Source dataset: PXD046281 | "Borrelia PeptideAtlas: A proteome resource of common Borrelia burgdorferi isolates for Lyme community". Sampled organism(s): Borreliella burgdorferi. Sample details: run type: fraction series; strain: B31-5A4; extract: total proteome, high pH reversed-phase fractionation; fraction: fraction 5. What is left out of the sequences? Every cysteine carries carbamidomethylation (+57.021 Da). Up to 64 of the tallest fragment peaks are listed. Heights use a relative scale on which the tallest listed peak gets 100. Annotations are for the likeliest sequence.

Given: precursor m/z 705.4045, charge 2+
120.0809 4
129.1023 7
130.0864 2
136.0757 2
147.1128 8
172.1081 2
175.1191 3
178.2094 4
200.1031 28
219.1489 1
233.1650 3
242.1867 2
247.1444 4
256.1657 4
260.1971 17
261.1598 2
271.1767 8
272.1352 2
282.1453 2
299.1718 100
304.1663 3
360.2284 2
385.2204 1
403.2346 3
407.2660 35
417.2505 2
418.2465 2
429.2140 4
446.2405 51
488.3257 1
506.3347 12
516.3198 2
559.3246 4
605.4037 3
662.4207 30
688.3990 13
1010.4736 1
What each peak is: no ion series assigned
Best match: unassigned